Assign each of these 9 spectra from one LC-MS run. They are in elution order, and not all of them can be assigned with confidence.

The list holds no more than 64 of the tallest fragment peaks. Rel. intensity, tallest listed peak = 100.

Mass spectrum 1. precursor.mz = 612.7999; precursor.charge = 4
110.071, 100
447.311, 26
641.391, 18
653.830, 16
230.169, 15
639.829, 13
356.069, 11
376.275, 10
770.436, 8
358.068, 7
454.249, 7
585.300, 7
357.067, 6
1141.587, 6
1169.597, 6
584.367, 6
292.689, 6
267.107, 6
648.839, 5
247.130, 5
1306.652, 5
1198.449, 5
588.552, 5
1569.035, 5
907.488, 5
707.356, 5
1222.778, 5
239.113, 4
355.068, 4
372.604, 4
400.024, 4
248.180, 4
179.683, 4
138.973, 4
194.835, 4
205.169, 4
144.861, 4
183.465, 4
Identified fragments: y1 +K(+229.16) (376.275), y2 +A (447.311), y3 +H (584.367), y3^2 (292.689), y4 +G (641.391), y5 +E (770.436), y6 +H (907.488), y6^2 (454.249), b9-98 (1169.597), b9-98^2 (585.300), b10-98 (1306.652), b10-98^2 (653.830), HE-28 internal (239.113), HE internal (267.107), immonium H (110.071), cleaved tag (230.169)
Top candidate: (+229.16)-SSSRPC(+57.02)S(+79.97)PVHHHEGHAK(+229.16) (60%); (+229.16)-S(+79.97)SSRPC(+57.02)SPVHHHEGHAK(+229.16) (15%); (+229.16)-SSS(+79.97)RPC(+57.02)SPVHHHEGHAK(+229.16) (10%); (+229.16)-SS(+79.97)SRPC(+57.02)SPVHHHEGHAK(+229.16) (10%)
These differ only in where the modification sits.

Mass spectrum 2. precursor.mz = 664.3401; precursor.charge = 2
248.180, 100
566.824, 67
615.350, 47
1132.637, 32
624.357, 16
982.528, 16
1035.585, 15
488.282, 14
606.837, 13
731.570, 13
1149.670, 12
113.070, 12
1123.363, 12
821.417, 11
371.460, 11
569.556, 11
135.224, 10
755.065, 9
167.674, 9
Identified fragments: -
Top candidate: unknown

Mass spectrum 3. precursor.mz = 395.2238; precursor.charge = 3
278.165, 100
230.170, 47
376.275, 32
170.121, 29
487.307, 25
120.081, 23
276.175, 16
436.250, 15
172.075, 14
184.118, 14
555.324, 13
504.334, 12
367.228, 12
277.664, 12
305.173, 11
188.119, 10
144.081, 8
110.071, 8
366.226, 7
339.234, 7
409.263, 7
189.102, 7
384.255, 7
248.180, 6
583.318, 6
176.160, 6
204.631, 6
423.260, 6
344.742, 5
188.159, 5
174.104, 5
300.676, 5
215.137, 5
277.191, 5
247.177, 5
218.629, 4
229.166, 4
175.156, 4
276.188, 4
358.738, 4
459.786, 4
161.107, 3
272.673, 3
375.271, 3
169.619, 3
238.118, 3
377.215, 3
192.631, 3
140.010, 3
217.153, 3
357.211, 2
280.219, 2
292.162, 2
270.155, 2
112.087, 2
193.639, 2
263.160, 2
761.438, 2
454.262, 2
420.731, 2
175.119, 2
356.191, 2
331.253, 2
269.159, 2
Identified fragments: -
Top candidate: unassigned

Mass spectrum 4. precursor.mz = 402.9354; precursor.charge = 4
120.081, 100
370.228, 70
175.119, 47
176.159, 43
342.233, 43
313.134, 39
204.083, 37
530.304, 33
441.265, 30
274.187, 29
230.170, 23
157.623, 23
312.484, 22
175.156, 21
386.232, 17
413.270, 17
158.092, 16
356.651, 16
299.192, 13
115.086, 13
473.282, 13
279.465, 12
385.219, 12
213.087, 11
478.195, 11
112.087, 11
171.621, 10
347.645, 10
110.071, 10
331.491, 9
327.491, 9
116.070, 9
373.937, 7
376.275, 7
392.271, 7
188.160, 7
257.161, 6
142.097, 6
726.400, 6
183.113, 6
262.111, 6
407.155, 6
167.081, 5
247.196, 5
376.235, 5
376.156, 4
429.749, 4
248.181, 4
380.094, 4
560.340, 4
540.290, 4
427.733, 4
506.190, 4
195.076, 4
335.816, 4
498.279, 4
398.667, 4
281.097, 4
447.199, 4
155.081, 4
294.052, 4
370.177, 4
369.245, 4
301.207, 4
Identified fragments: -
Top candidate: none found

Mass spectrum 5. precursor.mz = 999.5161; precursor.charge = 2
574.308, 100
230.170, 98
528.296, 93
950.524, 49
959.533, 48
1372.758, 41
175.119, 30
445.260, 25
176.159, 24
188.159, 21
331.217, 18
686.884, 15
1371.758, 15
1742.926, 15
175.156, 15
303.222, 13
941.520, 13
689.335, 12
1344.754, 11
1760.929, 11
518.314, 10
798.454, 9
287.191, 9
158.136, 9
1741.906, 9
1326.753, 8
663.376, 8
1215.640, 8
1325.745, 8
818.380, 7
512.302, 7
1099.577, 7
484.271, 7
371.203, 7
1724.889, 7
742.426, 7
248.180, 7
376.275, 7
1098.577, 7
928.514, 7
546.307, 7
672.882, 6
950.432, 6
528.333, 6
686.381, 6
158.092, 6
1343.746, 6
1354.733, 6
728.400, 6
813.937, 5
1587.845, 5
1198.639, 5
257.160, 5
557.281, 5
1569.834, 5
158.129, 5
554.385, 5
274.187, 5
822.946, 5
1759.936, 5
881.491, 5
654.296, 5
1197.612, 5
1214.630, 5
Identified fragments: y1 +R (175.119), y4 +NTR (546.307), b1 +(+229.16)-T (331.217), b2 +N (445.260), b3 +E (574.308), y1-17 (158.092), y4-18 (528.296), b3-17 (557.281), a1 (303.222), cleaved tag (230.170)
Top candidate: (+229.16)-TNEWFFVAPMNTRR (35%)

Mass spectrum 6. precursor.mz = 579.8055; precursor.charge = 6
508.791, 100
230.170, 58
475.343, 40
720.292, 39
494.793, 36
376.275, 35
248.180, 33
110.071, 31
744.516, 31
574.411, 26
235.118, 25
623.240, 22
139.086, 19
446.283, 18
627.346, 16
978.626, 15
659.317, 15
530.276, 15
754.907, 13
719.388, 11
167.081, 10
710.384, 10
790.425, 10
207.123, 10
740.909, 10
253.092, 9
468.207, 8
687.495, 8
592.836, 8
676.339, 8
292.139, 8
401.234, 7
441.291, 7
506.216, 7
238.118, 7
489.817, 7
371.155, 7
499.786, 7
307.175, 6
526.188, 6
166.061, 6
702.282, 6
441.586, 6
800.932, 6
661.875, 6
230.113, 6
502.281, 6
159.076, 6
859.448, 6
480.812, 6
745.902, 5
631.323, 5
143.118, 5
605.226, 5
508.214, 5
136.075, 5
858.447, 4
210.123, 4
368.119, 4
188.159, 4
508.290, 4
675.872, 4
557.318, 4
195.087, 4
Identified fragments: y1 +K(+229.16) (376.275), y2 +V (475.343), y3 +V (574.411), y4 +L (687.495), y5 +G (744.516), y6^2 +H (441.291), y7 +P (978.626), y7^2 (489.817), y13^2 (800.932), b2 +(+229.16)-GN (401.234), b3 +E (530.276), b4 +E (659.317), b5^2 +K(+229.16) (508.791), b6^2 +P (557.318), b7^2 +A (592.836), b8^2 +S(+79.97) (676.339), b5-18^2 (499.786), b8-98^2 (627.346), b9-98^2 (675.872), b10-98^2 (719.388), b11-98^2 (754.907), b12-98^2 (790.425), a3 (502.281), a4 (631.323), SA internal (159.076), HG internal (195.087), PH-28 internal (207.123), SAA internal (230.113), PH internal (235.118), DH internal (253.092), PHG internal (292.139), DHD internal (368.119), PGTD internal (371.155), PPGTD internal (468.207), PGTDH internal (508.214), PGTDHD internal (623.240), immonium H (110.071), cleaved tag (230.170)
Top candidate: (+229.16)-GNEEK(+229.16)PAS(+79.97)PSAAVPPGTDHDPHGLVVK(+229.16) (99%)
Precursor mass error: -1.9 ppm
Matched intensity: 69%

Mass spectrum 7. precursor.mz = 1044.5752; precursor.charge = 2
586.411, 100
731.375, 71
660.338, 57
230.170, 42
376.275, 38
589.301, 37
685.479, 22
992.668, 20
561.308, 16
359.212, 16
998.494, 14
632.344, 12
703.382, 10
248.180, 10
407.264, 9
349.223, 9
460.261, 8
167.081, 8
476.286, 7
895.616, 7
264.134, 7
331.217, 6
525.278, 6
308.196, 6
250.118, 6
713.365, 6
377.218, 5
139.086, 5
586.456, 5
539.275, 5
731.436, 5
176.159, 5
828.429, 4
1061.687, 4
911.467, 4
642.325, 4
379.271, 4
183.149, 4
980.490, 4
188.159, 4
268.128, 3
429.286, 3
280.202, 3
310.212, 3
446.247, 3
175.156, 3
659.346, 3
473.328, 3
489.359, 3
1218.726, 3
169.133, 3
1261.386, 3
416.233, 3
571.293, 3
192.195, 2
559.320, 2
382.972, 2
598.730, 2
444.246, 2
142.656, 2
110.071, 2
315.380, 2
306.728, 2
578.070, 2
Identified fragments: y1 +K(+229.16) (376.275), y2 +L (489.359), y3 +P (586.411), y4 +V (685.479), y6 +PI (895.616), y7 +P (992.668), b1 +(+229.16)-E (359.212), b2 +T (460.261), b3 +E (589.301), b4 +A (660.338), b5 +A (731.375), b6 +P (828.429), y8-98 (1061.687), b3-18 (571.293), b4-18 (642.325), b5-18 (713.365), b7-18 (911.467), b8-98 (998.494), a1 (331.217), a3 (561.308), a4 (632.344), a5 (703.382), PPI internal (308.196), PIV internal (310.212), PPIV internal (407.264), cleaved tag (230.170)
Top candidate: (+229.16)-ETEAAPTS(+79.97)PPIVPLK(+229.16) (95%); (+229.16)-ETEAAPT(+79.97)SPPIVPLK(+229.16) (5%)
These differ only in where the modification sits.
Precursor mass error: +1.8 ppm
Matched intensity: 77%

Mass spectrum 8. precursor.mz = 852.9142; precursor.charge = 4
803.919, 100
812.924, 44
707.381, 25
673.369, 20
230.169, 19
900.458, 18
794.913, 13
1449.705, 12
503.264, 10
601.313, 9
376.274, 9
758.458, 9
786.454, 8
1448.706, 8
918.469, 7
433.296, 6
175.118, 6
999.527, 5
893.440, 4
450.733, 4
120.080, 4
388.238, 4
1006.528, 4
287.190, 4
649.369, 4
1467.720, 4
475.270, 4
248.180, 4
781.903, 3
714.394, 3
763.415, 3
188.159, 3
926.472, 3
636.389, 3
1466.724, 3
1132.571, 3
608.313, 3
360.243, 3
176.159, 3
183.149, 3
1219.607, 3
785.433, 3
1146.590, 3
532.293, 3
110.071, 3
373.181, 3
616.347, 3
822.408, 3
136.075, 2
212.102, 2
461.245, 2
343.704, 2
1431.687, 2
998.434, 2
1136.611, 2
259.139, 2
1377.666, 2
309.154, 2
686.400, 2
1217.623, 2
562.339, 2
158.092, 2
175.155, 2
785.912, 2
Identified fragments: -
Top candidate: unassigned

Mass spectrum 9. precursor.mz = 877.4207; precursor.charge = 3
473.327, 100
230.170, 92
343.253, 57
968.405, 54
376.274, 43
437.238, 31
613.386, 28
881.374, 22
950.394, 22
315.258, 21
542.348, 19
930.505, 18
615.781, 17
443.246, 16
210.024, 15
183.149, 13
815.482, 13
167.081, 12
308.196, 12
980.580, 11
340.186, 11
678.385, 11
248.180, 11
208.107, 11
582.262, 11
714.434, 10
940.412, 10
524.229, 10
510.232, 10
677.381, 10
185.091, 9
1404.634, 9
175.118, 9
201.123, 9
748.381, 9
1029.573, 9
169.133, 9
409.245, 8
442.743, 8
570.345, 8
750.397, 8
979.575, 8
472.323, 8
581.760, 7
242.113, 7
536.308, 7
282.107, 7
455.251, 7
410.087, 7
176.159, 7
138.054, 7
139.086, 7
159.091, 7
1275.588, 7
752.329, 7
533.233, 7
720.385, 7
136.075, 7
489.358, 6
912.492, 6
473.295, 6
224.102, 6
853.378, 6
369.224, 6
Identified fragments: -
Top candidate: no peptide assigned

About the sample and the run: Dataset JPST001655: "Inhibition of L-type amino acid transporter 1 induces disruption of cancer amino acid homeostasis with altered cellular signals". The sample material stems from Homo sapiens. The sample: material: biliary tract cancer cells; strain: KKU-213; time: 30 min; extract: Fe(III)-IMAC phosphopeptide enrichment. For digestion, trypsin was used. Acquisition instrument: Q Exactive.